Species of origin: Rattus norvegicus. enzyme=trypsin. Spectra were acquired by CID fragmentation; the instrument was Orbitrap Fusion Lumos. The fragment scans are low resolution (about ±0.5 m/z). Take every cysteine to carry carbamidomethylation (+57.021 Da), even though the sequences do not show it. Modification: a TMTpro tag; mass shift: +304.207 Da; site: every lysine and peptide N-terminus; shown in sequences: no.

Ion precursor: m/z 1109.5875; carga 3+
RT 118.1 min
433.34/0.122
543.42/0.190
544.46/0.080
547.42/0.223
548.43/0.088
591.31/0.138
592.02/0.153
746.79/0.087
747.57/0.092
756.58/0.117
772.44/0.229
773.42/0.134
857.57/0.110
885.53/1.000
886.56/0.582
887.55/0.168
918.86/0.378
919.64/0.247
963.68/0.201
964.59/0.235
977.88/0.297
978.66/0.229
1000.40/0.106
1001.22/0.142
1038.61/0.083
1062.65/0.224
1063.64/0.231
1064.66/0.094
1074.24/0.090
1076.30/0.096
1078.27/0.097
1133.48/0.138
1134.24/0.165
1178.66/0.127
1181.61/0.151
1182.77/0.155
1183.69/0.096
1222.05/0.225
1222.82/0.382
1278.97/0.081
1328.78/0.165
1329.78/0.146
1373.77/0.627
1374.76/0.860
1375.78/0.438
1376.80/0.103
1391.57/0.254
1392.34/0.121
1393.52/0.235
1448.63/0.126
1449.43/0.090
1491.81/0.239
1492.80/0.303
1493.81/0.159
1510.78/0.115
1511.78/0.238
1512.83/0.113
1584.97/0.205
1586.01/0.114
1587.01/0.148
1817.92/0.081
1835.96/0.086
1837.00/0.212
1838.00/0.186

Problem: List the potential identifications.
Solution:
1. QNPQLPQAFYPVEHPVDVTFGDILAAR: 0.99

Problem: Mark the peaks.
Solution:
m/z 433.34: b1
m/z 543.42: y5
m/z 544.46: y5 iso1
m/z 547.42: b2 or y15+++
m/z 772.44: b4
m/z 773.42: b4 iso1
m/z 857.57: a5
m/z 885.53: b5
m/z 886.56: b5 iso1
m/z 918.86: y17++
m/z 963.68: y9
m/z 964.59: b6-H2O
m/z 977.88: b14++
m/z 1000.40: y18++
m/z 1062.65: y10
m/z 1133.48: b17++
m/z 1181.61: b8
m/z 1182.77: b18++
m/z 1222.05: y22++
m/z 1328.78: b9
m/z 1329.78: b9 iso1
m/z 1373.77: y13
m/z 1491.81: b10
m/z 1510.78: y14
m/z 1835.96: y17

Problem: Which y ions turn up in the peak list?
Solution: y5, y9, y10, y13, y14, y17, y18 and y22.

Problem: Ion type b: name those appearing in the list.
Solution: b1, b4, b5, b8, b9, b10, b14, b17 and b18.

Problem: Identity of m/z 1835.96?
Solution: The peak at m/z 1835.96 is the ion y17, which here means the last 17 residues (PVEHPVDVTFGDILAAR), charge 1+.